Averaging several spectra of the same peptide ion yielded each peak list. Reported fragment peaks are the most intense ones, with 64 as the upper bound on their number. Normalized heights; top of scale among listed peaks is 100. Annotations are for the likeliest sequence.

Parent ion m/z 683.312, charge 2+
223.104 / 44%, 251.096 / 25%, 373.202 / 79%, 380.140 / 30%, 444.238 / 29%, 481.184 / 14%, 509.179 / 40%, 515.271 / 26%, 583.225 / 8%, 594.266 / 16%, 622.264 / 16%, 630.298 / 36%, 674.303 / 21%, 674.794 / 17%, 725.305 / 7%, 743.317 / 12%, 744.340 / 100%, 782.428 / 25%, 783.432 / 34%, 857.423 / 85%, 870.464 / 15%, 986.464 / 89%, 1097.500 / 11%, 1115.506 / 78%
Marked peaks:
ion	m/z
y3 +PEK	373.202
y4 +A	444.238
y5 +A	515.271
y6 +D	630.298
y7 +N	744.340
y8 +L	857.423
y9 +E	986.464
y10 +E	1115.506
b2 +SY	251.096
b3 +E	380.140
b4 +E	509.179
b5 +L	622.264
y10-H2O	1097.500
a2	223.104
a4	481.184
a5	594.266
parent-H2O(2+)	674.303
parent-NH3(2+)	674.794
Top hit: SYEELNDAAPEK
Assignment confidence: 99%
Formula: C58H88N14O24 | Monoisotopic mass: 1364.6096 Da | Matched intensity: 88%

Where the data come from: The biological source of the sample is Zea mays. Fragmentation method: CID.